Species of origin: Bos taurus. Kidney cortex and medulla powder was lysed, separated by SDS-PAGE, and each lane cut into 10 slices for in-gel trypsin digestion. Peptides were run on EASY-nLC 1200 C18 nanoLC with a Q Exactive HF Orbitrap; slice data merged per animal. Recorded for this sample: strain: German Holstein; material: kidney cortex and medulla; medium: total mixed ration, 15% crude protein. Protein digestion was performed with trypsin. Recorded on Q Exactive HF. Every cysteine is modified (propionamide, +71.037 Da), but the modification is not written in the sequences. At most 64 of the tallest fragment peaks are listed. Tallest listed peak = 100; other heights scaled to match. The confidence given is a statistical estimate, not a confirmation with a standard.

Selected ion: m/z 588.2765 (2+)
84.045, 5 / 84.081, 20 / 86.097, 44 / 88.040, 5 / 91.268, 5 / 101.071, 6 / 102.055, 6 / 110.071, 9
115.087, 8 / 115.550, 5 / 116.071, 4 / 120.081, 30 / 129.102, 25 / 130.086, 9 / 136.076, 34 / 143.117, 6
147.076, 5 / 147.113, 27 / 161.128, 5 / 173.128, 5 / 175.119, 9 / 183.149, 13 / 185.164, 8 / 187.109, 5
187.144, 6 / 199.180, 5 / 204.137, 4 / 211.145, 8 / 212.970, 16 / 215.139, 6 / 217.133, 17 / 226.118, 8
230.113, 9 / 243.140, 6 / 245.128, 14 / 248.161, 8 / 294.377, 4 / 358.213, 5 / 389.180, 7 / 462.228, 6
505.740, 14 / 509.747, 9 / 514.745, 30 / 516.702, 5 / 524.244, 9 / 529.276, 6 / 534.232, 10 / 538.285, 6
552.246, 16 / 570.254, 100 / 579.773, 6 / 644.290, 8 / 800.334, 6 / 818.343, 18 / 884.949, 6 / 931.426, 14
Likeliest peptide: FPLCDGSHTK [confident]
Elemental formula: C51H78N14O16S
Precursor mass error: -4.8 ppm
Explained intensity: 46%
Bonds covered: 7 of 9
Measured neutral mass: 1174.538 Da
Interpreted peaks: 147.113 y1; 248.161 y2; 529.276 y5; 644.290 y6; 818.343 y7; 931.426 y8; 514.745 y9^2; 245.128 b2; 358.213 b3; 129.102 y1-18; 130.086 y1-17; 800.334 y7-18; 505.740 y9-18^2; 217.133 a2; 579.773 prec-17^2; 84.081 imm. K-17; 86.097 imm. L/I; 88.040 imm. D; 110.071 imm. H; 120.081 imm. F